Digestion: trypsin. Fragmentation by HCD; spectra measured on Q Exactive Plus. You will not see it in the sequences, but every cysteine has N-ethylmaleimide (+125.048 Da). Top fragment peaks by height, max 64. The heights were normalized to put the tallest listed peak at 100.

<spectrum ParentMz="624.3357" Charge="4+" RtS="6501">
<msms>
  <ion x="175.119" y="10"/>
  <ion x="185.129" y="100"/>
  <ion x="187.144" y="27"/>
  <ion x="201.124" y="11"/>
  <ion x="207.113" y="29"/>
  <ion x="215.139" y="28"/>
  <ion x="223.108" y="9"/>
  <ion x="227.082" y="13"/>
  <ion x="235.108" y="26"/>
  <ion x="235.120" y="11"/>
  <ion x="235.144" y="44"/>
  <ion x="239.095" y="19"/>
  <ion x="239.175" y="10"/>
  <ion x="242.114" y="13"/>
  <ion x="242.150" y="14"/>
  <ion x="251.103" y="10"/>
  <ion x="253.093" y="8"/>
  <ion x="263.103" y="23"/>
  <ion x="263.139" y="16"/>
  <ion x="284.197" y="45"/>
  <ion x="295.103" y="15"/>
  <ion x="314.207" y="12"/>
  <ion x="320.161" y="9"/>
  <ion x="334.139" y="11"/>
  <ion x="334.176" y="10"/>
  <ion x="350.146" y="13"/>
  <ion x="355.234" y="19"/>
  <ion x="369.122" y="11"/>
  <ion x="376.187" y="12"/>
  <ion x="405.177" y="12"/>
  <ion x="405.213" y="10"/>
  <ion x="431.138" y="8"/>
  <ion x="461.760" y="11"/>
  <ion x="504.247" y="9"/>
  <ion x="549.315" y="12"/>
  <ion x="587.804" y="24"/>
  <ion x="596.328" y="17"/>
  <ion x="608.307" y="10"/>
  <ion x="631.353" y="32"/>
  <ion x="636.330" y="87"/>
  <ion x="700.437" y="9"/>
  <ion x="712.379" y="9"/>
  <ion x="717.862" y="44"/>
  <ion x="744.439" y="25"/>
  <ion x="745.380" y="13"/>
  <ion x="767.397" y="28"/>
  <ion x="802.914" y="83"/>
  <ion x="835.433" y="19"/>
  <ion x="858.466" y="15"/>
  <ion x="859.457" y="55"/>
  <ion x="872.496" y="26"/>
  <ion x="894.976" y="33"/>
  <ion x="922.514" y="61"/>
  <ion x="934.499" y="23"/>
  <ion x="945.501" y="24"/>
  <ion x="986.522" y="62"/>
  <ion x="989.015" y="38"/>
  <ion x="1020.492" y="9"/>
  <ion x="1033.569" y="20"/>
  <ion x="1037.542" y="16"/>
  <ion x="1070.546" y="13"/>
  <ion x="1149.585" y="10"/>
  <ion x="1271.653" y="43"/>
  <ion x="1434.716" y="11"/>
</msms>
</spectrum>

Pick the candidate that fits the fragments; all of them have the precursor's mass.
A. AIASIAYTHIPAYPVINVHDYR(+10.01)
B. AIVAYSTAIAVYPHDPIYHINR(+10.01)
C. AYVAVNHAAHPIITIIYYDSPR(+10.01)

B (AIVAYSTAIAVYPHDPIYHINR(+10.01)). Matched fragment ions of the b and y series: 1 for A, 21 for B and 4 for C.

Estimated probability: 99%
Matched peaks:
b2	185.13
int. AY-CO	207.11
int. YS-CO	223.11
int. AY	235.11
int. PH	235.12
int. VY-CO	235.14
int. YS	251.10
int. HD	253.09
int. VY	263.14
b3	284.20
int. VAY	334.18
int. PHD	350.15
b4	355.23
y7^2+	461.76
y4	549.32
y9^2+	587.80
y10^2+	636.33
y5	712.38
y11^2+	717.86
y12^2+	767.40
y13^2+	802.91
b16^2+	835.43
y14^2+	859.46
b9-H2O	872.50
y15^2+	894.98
y7	922.51
y16^2+	945.50
y17^2+	989.02
y8	1037.54
y18^2+	1070.55
y10	1271.65
y11	1434.72